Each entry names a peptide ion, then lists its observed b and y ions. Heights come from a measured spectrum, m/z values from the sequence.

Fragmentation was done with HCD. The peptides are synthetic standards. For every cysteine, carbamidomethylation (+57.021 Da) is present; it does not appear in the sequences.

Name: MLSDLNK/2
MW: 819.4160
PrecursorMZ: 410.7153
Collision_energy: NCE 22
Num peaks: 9
147.11 20 y1
245.13 240 b2
261.16 30 y2
332.16 10 b3
345.20 20 y6++
374.24 50 y3
489.27 40 y4
576.30 999 y5
689.38 390 y6

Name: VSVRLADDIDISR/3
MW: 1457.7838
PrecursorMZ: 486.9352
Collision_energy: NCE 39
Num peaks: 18
175.12 360 y1
187.11 180 b2
262.15 270 y2
375.24 769 y3
442.28 70 b4
490.26 999 y4
587.31 50 y10++
603.35 230 y5
626.40 50 b6
636.85 210 y11++
680.36 719 y12++
718.37 150 y6
741.43 170 b7
833.40 70 y7
856.45 729 b8
904.44 70 y8
1017.52 80 y9
1084.56 40 b10

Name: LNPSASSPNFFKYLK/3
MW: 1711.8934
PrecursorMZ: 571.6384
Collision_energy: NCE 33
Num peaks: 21
147.11 440 y1
228.13 999 b2
260.20 260 y2
349.72 40 y5++
423.26 390 y3
480.27 30 y7++
528.80 649 y8++
551.36 280 y4
572.31 350 y9++
615.83 230 y10++
651.35 290 y11++
694.86 490 y12++
698.42 340 y5
743.39 519 y13++
845.49 220 y6
959.53 130 y7
1056.59 649 y8
1143.62 210 y9
1230.65 210 y10
1301.69 150 y11
1388.72 130 y12